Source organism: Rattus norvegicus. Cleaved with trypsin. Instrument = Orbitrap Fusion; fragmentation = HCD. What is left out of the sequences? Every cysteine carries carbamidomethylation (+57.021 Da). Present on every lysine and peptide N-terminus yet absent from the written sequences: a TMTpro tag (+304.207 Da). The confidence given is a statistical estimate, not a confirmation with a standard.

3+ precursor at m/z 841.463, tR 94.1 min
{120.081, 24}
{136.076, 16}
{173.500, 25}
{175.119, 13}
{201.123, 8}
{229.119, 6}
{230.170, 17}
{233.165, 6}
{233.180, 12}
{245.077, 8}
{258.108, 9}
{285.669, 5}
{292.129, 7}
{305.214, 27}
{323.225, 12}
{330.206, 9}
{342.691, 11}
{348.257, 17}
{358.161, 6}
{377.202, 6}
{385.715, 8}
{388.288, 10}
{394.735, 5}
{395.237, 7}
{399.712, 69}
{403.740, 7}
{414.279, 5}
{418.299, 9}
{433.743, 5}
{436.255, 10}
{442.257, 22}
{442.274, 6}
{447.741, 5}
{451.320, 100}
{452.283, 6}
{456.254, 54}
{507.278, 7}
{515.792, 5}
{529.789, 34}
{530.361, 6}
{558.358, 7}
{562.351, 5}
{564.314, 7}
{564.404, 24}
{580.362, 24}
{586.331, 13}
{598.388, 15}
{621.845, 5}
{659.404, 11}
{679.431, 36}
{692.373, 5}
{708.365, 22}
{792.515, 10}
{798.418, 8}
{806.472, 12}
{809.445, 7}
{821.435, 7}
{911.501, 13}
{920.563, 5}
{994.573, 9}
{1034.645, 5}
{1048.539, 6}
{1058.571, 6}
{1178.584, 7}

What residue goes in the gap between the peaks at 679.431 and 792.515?
For a gap of 113.084, the match is leucine or isoleucine (L/I), with residue mass 113.084.

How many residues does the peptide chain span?
Number of residues: 16.

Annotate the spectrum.
y1 451.32, y2 580.36, y3 679.43, y4 792.52, y6 994.57, b1 442.27, b2^2+ 285.67, b3^2+ 342.69, b4 798.42, b4^2+ 399.71, b5 911.50, b5^2+ 456.25, b6 1058.57, b6^2+ 529.79, b7^2+ 586.33, b9^2+ 708.37, y2-H2O 562.35, b5-NH3^2+ 447.74, a1 414.28, int. IS 201.12, int. DI 229.12, int. ED 245.08, int. IED 358.16, imm. F 120.08, cleaved tag 305.21

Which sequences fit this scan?
HQNNIFIEDISDIVEK, probability 0.99

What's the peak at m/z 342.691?
The ion b3^2+ accounts for m/z 342.691: the first 3 residues (HQN), charge 2+.

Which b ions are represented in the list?
b1, b2, b3, b4, b5, b6, b7 and b9.